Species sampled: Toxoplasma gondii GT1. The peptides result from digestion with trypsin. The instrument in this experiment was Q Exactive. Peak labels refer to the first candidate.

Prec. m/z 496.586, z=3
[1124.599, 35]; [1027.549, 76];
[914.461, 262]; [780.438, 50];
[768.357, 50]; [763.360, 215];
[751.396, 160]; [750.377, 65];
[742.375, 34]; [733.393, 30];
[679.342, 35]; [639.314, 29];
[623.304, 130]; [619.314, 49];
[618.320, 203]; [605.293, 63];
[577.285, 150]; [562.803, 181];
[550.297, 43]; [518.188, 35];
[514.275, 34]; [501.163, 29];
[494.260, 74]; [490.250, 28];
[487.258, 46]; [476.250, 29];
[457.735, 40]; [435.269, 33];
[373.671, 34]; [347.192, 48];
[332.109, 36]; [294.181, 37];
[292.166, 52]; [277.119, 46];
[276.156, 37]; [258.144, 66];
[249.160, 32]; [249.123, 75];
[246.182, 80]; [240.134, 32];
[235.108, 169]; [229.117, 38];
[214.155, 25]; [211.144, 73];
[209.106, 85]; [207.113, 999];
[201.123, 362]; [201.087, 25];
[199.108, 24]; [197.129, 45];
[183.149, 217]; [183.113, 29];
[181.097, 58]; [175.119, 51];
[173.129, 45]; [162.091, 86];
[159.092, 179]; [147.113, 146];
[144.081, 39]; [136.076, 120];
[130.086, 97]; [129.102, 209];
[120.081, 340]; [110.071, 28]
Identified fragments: 207.113 a2; 120.081 Imm-F; 914.461 y7; 183.149 internal PI-28; 129.102 y1-18; 618.320 y10-18(2+); 562.803 y9(2+); 235.108 b2; 751.396 y6; 147.113 y1; 623.304 y5; 136.076 Imm-Y; 130.086 y1-17; 1027.549 y8; 249.123 internal FE-28; 494.260 y4; 211.144 internal PI; 258.144 y2-18; 605.293 y5-18; 292.166 internal YK; 347.192 y3; 277.119 internal FE; 487.258 internal FEPI; 457.735 y7(2+); 276.156 y2; 1124.599 y9; 514.275 y8(2+); 733.393 y6-18; 476.250 y4-18; 201.087 internal AE
Top hit: SFEPIYKEFAEK, 99%
Mods: none
Formula: C71H102N14O21
Theoretical neutral mass: 1486.7344 Da
Intensity explained: 65%
Cleavages seen: 10 of 11
Order not fixed by the main ion series: S1-F2